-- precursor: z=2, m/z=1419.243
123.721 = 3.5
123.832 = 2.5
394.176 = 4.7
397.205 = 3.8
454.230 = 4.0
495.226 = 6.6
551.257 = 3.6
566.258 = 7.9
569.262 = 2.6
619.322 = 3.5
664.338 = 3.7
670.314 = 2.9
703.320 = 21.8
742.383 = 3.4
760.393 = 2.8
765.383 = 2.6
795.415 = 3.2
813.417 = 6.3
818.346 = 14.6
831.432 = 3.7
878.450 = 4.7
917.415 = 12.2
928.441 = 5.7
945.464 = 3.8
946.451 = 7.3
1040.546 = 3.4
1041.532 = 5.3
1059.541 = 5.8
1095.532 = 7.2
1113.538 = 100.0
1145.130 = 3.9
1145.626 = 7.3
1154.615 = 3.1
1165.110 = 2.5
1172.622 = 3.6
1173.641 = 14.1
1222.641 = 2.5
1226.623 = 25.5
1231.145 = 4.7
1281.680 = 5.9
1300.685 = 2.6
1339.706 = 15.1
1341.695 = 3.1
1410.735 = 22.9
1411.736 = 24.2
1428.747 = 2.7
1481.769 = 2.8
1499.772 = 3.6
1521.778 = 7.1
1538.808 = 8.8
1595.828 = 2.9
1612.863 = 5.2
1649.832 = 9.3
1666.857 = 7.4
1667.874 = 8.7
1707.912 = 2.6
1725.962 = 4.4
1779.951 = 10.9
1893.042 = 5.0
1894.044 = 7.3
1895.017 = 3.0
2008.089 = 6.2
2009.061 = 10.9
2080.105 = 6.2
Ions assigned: 394.176 y3, 495.226 y4, 566.258 y5, 619.322 internal PVVDHA, 703.320 y6, 742.383 b7-NH3, 813.417 b8-NH3, 818.346 y7, 917.415 y8, 928.441 b9-NH3, 945.464 b9, 1040.546 b10-H2O, 1041.532 b10-NH3, 1095.532 y10-H2O, 1113.538 y10, 1145.130 y21++, 1145.626 y21++ M+1, 1154.615 b11-NH3, 1165.110 y22-NH3++, 1173.641 y22++, 1222.641 b23++, 1226.623 y11, 1281.680 b12-H2O, 1339.706 y12, 1410.735 y13, 1411.736 y13 M+1, 1481.769 b14-NH3, 1521.778 y14-NH3, 1538.808 y14, 1649.832 y15-NH3, 1666.857 y15, 1667.874 y15 M+1, 1707.912 b16-NH3, 1779.951 y16, 1893.042 y17, 1894.044 y17 M+1, 2008.089 y18
Suggested sequence: LYTNGPLADILQQALLPVVDHATC[+57.0215]SK (99%)
Mods: carbamidomethylation on C24
Molecular formula: C126H205N33O39S
Calculated mass: 2836.4793 Da
Matched intensity: 79%
Backbone bonds with an ion: 17 of 25
Protein: pancreatic elastase II (ela2l, Q7SZ51)
Protein positions: 161-186
Species: Danio rerio
Neutral mass: 2836.471 Da

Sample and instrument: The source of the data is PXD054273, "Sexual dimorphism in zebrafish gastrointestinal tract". Sample from Danio rerio. Protein digestion was performed with trypsin. The fragmentation method was HCD, and the measurements were made on Q Exactive HF.